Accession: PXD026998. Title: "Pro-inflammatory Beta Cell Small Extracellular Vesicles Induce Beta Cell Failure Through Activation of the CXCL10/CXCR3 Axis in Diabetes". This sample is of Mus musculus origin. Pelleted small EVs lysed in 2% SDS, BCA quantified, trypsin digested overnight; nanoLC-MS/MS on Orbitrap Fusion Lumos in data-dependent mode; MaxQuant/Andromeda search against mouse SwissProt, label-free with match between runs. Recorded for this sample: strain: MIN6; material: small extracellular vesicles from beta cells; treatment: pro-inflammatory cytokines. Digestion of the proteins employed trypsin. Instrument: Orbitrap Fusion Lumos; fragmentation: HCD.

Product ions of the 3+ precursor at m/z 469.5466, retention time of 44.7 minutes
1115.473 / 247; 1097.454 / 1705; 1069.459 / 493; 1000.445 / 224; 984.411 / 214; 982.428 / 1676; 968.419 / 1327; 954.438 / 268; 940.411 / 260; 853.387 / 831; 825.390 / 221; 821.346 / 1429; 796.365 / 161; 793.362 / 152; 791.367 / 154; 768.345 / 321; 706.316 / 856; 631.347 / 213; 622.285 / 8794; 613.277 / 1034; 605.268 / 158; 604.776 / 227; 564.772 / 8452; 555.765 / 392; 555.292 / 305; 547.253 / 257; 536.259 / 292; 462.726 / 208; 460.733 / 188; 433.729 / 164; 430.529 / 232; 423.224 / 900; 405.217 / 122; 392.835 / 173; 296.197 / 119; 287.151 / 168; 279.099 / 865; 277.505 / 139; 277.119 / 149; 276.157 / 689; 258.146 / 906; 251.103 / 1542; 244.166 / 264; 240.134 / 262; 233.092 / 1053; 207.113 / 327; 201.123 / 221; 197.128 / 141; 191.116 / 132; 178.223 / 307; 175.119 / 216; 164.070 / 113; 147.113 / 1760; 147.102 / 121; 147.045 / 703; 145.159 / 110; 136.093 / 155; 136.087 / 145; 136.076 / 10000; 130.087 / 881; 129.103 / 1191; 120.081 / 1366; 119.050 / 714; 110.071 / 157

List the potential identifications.
YDGFRESEFEK
Match probability: 99%

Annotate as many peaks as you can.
[(136.076, "immonium Y"), (622.285, "y10(2+)"), (564.772, "y9(2+)"), (147.113, "y1"), (251.103, "a2"), (120.081, "immonium F"), (129.103, "y1-18"), (613.277, "y10-18(2+)"), (258.146, "y2-18"), (423.224, "y3"), (130.087, "y1-17"), (279.099, "b2"), (276.157, "y2"), (555.765, "y9-18(2+)"), (536.259, "y8(2+)"), (984.411, "b8"), (462.726, "y7(2+)"), (277.119, "internal EF"), (405.217, "y3-18")]

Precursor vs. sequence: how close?
The calculated value is m/z 469.5456, and the resulting error is +2.1 ppm.

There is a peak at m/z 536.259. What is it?
The annotation at m/z 536.259 is y8(2+), which stands for the last 8 residues (FRESEFEK), charge 2+.

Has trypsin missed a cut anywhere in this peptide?
The missed-cleavage count is 1, with no cut after R5.